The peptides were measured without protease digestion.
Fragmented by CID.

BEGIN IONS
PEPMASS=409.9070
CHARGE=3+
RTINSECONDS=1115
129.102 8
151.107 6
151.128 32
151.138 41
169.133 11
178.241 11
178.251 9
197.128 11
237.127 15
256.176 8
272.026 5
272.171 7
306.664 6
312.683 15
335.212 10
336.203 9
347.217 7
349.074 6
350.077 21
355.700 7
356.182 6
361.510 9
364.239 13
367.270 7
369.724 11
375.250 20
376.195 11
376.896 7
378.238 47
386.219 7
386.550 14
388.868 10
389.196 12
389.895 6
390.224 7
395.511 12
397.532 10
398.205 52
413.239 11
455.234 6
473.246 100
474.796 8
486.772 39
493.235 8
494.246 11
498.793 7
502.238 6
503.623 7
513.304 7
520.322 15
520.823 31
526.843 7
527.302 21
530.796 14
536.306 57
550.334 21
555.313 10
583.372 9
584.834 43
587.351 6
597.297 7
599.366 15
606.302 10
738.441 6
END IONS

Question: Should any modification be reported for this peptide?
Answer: None to report.

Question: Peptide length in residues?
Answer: Its length is 11 residues.

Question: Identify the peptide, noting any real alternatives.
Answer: RVFPVRPGSGR [almost certain, 99%]

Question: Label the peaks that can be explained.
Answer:
  473.246 y5+
  536.306 y10++
  378.238 b6++
  486.772 y9++
  527.302 b10++
  375.250 a3+
  237.127 y5++
  599.366 b5+
  376.195 y4+
  369.724 b6-NH3++
  413.239 y8++
  256.176 b2+
  386.219 b3-NH3+
  498.793 b9++
  738.441 b6-NH3+
  306.664 y6-NH3++
  455.234 y5-H2O+

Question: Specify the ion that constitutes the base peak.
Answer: m/z 473.246: y5+, the last 5 residues (PGSGR), charge 1+.

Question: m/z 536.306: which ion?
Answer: m/z 536.306 is due to y10++, that is, the last 10 residues (VFPVRPGSGR), charge 2+.

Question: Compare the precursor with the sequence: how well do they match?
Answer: theoretical_mz=409.9072; error=-0.4 ppm.

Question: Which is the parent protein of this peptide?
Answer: ATP synthase mitochondrial F1 complex assembly factor 1 (ATPAF1, Q5TC12), residues 45 to 55.